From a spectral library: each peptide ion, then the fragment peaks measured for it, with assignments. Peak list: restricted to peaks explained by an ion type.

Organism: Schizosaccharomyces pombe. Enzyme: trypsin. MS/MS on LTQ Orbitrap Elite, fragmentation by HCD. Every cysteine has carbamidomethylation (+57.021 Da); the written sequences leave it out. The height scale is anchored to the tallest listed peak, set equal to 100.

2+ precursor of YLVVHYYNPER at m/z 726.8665
136.075  8.0 [Imm-Y]
175.119  9.6 [y1]
209.139  3.0 [int. VH-28]
237.134  4.6 [int. VH]
249.160  31.1 [a2]
277.154  65.0 [b2]
376.222  60.7 [b3]
401.212  7.1 [y3]
447.296  7.2 [a4]
475.291  9.6 [b4]
489.725  58.1 [y7^2+]
515.253  11.6 [y4]
539.259  44.0 [y8^2+]
584.357  15.4 [a5]
588.794  53.3 [y9^2+]
612.349  30.0 [b5]
645.337  14.8 [y10^2+]
678.319  29.7 [y5]
717.854  4.9 [p-18^2+]
718.355  9.3 [p-17^2+]
775.414  13.8 [b6]
841.382  72.9 [y6]
938.464  5.5 [b7]
978.442  100.0 [y7]
1052.505  7.7 [b8]
1077.511  53.8 [y8]
1176.583  20.7 [y9]
1278.599  5.3 [b10]
Conf.: very high

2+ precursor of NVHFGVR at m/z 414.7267
175.118  4.5 [y1]
186.124  58.0 [a2]
214.118  10.4 [b2]
237.135  2.8 [int. VH]
285.135  2.5 [int. HF]
308.171  100.0 [y5^2+]
331.209  14.8 [y3]
333.166  10.0 [b3-18]
334.150  2.7 [b3-17]
351.177  12.1 [b3]
357.705  9.6 [y6^2+]
405.720  3.0 [p-18^2+]
406.213  20.4 [p-17^2+]
461.246  1.5 [y4-17]
478.277  45.8 [y4]
498.244  1.7 [b4]
598.313  2.4 [y5-17]
615.336  74.0 [y5]
Conf.: very high